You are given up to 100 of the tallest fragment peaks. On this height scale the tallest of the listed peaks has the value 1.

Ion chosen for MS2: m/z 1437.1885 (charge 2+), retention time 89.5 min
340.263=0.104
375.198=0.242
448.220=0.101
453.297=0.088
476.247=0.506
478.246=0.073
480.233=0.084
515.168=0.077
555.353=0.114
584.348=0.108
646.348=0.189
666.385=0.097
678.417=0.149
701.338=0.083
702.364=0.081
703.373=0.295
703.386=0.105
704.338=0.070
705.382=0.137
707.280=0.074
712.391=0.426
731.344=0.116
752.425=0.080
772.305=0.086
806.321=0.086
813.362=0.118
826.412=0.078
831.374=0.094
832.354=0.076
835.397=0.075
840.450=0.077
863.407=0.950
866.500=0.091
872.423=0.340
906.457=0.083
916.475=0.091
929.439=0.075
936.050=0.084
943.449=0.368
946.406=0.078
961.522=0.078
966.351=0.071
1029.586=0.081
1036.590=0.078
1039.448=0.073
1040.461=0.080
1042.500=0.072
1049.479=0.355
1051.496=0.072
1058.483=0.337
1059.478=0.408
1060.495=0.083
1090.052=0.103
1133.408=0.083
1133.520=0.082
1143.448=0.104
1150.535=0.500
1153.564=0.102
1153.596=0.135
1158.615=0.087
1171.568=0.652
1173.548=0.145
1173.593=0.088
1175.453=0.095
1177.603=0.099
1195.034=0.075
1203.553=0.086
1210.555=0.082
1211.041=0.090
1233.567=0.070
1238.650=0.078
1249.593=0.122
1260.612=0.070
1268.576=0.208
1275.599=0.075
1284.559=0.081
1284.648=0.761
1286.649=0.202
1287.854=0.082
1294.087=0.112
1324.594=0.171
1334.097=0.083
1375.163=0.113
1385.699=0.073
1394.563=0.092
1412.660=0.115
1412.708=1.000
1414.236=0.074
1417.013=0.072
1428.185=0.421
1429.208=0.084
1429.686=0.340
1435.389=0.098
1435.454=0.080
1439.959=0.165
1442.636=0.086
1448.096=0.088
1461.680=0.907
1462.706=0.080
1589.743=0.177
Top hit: LLLDQEC[Carbamidomethyl]ADLLQPDVTWC[Carbamidomethyl]GGITEAR
Estimated probability: 99%
Monoisotopic mass: 2872.3735 Da; Precursor mass error: -3.9 ppm; Share of listed intensity explained: 56%; Bonds covered: 16 of 24; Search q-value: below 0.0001; Neutral mass: 2872.362 Da
Matched peaks:
* 340.263 = b_3
* 375.198 = y_3
* 476.247 = y_4
* 646.348 = y_6
* 703.373 = y_7
* 712.391 = b_6
* 731.344 = y_13++
* 863.407 = y_8
* 872.423 = b_7
* 943.449 = b_8
* 1040.461 = b_9-H2O
* 1049.479 = y_9
* 1058.483 = b_9
* 1059.478 = b_9 isotope
* 1133.520 = y_10-NH3
* 1150.535 = y_10
* 1153.564 = b_10-H2O
* 1171.568 = b_10
* 1249.593 = y_11
* 1284.648 = b_11
* 1412.708 = b_12
* 1428.185 = precursor-H2O++
* 1461.680 = y_13
* 1589.743 = y_14

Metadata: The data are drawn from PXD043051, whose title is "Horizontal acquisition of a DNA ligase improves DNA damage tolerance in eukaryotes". The sample was taken from Adineta vaga. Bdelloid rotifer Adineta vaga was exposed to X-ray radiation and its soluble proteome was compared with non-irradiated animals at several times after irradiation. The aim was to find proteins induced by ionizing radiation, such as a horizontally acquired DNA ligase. Conditions of this sample: material: whole animal soluble protein extract. Proteins were digested with trypsin. Spectrometer: timsTOF Pro.